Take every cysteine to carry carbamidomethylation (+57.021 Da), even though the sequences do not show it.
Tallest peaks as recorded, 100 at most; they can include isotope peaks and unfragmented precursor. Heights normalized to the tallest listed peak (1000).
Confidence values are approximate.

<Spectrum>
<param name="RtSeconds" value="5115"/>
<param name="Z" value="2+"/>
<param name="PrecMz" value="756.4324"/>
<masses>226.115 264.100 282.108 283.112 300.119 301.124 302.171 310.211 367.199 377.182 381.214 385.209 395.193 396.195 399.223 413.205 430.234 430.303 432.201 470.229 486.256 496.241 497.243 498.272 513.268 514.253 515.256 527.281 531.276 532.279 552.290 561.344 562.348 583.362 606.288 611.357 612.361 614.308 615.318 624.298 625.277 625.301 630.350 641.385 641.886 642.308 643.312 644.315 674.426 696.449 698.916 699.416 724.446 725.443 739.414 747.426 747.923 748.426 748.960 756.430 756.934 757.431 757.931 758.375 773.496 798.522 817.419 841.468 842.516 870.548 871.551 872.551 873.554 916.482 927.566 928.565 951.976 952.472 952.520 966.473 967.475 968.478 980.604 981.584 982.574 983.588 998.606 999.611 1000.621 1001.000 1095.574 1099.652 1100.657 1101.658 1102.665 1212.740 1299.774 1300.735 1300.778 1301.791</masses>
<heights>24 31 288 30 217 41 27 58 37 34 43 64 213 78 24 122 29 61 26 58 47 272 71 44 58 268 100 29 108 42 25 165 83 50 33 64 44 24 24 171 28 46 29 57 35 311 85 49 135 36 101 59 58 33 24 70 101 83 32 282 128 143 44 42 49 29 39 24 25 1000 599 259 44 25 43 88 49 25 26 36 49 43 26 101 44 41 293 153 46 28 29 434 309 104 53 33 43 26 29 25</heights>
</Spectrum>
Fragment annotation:
- y8, 870.548
- y8 isotope, 871.551
- y10, 1099.652
- b6, 642.308
- y10 isotope, 1100.657
- y9, 998.606
- b3-H2O, 282.108
- precursor 2+, 756.430
- b5-H2O, 496.241
- b5, 514.253
- y8 2nd isotope, 872.551
- b3, 300.119
- b4-H2O, 395.193
- b6-H2O, 624.298
- y5, 561.344
- y9 isotope, 999.611
- precursor 2+ 2nd isotope, 757.431
- y6, 674.426
- precursor 2+ isotope, 756.934
- b4, 413.205
- y10 2nd isotope, 1101.658
- y13 2+, 698.916
- y9-NH3, 981.584
- precursor-NH3 2+, 747.923
- b5 isotope, 515.256
- b6 isotope, 643.312
- y5 isotope, 562.348
- precursor-NH3 2+ isotope, 748.426
- b4-H2O isotope, 396.195
- b5-H2O isotope, 497.243
- precursor-H2O 2+, 747.426
- internal PVIMGL, 611.357
- a4, 385.209
- y4, 430.303
- y13 2+ isotope, 699.416
- internal PVI, 310.211
- y12-H2O 2+, 641.385
- y10 3rd isotope, 1102.665
- y7, 773.496
- b6 2nd isotope, 644.315
- a5, 486.256
- b6-H2O isotope, 625.301
- y9 2nd isotope, 1000.621
- y8 3rd isotope, 873.554
- internal PVIMGL isotope, 612.361
- internal PVIMG, 498.272
- precursor 2+ 3rd isotope, 757.931
- y12, 1299.774
- b3 isotope, 301.124
- y12-H2O 2+ isotope, 641.886
- y11, 1212.740
- b3-H2O isotope, 283.112
- y12 isotope, 1300.778
- internal PSLTQ, 527.281
- b6-NH3, 625.277
- internal SLT, 302.171
- y12 2nd isotope, 1301.791
- internal PSLT, 399.223
Interpretation: DPSLTQPVIMGLLK (near certain, 99%)
Precursor mass error: +4.9 ppm
Bond coverage: 10 of 13

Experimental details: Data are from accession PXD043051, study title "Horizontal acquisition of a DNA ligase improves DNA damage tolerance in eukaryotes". Origin (species): Adineta vaga. Sample conditions: material: whole animal soluble protein extract. Digestion was done with trypsin. The data come from timsTOF Pro.